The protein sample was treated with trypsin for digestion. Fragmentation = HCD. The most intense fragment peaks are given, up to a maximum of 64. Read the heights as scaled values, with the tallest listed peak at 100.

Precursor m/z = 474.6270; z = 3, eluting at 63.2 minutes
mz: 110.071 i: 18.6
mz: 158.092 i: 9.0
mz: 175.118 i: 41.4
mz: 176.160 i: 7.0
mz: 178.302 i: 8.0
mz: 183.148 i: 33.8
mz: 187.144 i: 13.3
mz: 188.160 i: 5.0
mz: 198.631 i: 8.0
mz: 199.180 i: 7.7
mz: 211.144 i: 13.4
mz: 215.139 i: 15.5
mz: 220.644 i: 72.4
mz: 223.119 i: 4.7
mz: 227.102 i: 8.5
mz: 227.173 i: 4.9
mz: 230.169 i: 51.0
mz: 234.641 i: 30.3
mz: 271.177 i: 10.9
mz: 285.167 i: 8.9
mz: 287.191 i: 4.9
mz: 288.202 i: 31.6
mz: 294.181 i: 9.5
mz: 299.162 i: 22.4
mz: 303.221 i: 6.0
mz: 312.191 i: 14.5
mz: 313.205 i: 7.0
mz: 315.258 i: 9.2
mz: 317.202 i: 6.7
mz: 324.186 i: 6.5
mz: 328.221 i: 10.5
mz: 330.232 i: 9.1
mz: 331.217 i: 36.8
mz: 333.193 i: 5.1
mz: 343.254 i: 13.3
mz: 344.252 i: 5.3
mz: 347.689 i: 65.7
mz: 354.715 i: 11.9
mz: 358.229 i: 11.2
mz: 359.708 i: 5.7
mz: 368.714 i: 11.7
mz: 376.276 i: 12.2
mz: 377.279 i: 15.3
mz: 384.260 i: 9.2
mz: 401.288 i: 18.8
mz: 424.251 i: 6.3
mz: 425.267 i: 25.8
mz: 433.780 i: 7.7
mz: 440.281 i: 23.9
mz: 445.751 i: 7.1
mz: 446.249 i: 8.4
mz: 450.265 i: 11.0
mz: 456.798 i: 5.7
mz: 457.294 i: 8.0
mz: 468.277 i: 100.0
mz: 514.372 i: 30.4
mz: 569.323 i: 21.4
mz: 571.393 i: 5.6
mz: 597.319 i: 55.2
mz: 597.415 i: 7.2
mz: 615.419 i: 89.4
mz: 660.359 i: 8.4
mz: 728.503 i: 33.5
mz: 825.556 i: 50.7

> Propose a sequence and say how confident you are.
#1 [+229.1629]-THEPLTLLLR, secure, 99%

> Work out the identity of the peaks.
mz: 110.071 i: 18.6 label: immonium H
mz: 158.092 i: 9.0 label: y1-NH3
mz: 175.118 i: 41.4 label: y1
mz: 176.160 i: 7.0 label: unassigned
mz: 178.302 i: 8.0 label: unassigned
mz: 183.148 i: 33.8 label: internal PL-CO
mz: 187.144 i: 13.3 label: internal LT-CO
mz: 188.160 i: 5.0 label: unassigned
mz: 198.631 i: 8.0 label: unassigned
mz: 199.180 i: 7.7 label: internal LL-CO
mz: 211.144 i: 13.4 label: internal PL
mz: 215.139 i: 15.5 label: internal LT
mz: 220.644 i: 72.4 label: unassigned
mz: 223.119 i: 4.7 label: unassigned
mz: 227.102 i: 8.5 label: internal EP
mz: 227.173 i: 4.9 label: internal LL
mz: 230.169 i: 51.0 label: cleaved tag
mz: 234.641 i: 30.3 label: b2^2
mz: 271.177 i: 10.9 label: y2-NH3
mz: 285.167 i: 8.9 label: unassigned
mz: 287.191 i: 4.9 label: unassigned
mz: 288.202 i: 31.6 label: y2
mz: 294.181 i: 9.5 label: internal PLT-H2O
mz: 299.162 i: 22.4 label: b3^2
mz: 303.221 i: 6.0 label: a1
mz: 312.191 i: 14.5 label: internal PLT
mz: 313.205 i: 7.0 label: unassigned
mz: 315.258 i: 9.2 label: unassigned
mz: 317.202 i: 6.7 label: unassigned
mz: 324.186 i: 6.5 label: unassigned
mz: 328.221 i: 10.5 label: internal LTL
mz: 330.232 i: 9.1 label: unassigned
mz: 331.217 i: 36.8 label: b1
mz: 333.193 i: 5.1 label: unassigned
mz: 343.254 i: 13.3 label: unassigned
mz: 344.252 i: 5.3 label: unassigned
mz: 347.689 i: 65.7 label: b4^2
mz: 354.715 i: 11.9 label: unassigned
mz: 358.229 i: 11.2 label: unassigned
mz: 359.708 i: 5.7 label: unassigned
mz: 368.714 i: 11.7 label: unassigned
mz: 376.276 i: 12.2 label: unassigned
mz: 377.279 i: 15.3 label: unassigned
mz: 384.260 i: 9.2 label: y3-NH3
mz: 401.288 i: 18.8 label: y3
mz: 424.251 i: 6.3 label: unassigned
mz: 425.267 i: 25.8 label: unassigned
mz: 433.780 i: 7.7 label: unassigned
mz: 440.281 i: 23.9 label: a2
mz: 445.751 i: 7.1 label: b6-H2O^2
mz: 446.249 i: 8.4 label: unassigned
mz: 450.265 i: 11.0 label: b2-H2O
mz: 456.798 i: 5.7 label: unassigned
mz: 457.294 i: 8.0 label: unassigned
mz: 468.277 i: 100.0 label: b2
mz: 514.372 i: 30.4 label: y4
mz: 569.323 i: 21.4 label: a3
mz: 571.393 i: 5.6 label: unassigned
mz: 597.319 i: 55.2 label: b3
mz: 597.415 i: 7.2 label: y5-H2O
mz: 615.419 i: 89.4 label: y5
mz: 660.359 i: 8.4 label: unassigned
mz: 728.503 i: 33.5 label: y6
mz: 825.556 i: 50.7 label: y7

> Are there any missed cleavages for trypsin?
The peptide contains none.

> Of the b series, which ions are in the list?
b1, b2, b3 and b4.